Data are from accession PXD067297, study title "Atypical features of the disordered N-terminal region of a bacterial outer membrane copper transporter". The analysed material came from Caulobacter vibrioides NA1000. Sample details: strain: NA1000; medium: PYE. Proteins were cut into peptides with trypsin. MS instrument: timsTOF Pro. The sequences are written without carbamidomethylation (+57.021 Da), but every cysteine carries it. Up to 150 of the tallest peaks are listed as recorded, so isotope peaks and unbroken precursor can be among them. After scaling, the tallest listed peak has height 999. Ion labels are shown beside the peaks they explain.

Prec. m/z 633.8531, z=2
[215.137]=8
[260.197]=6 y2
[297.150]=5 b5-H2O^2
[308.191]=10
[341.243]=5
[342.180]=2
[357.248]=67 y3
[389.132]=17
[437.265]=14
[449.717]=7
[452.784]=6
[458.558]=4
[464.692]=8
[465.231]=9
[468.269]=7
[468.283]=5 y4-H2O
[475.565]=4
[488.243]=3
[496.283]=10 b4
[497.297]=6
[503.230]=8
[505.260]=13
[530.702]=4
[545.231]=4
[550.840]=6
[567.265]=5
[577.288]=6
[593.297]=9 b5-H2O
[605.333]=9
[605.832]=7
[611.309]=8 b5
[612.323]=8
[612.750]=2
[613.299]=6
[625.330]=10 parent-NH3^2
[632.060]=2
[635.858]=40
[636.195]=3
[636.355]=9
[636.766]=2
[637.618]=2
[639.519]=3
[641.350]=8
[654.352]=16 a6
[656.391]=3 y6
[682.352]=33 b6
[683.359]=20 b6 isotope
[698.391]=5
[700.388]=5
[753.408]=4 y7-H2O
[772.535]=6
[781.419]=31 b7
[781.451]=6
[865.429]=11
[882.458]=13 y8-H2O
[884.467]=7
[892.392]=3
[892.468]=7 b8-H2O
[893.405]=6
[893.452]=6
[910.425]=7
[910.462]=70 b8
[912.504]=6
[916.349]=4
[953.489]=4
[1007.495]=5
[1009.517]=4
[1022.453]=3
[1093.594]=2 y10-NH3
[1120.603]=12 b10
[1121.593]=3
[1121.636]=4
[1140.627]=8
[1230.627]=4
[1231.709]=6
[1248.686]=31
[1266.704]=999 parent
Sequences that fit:
1) RPIEDAVEPLK [99%]
Formula: C56H95N15O18
Monoisotopic mass: 1265.6980 Da
Mass error: -5.0 ppm
Explained intensity: 77%
Bonds covered: 7 of 10
From protein: ADP-heptose--LPS heptosyltransferase (CCNA_00390, A0A0H3C4G4)
Measured neutral mass: 1265.692 Da
Order taken from the database: R1-E4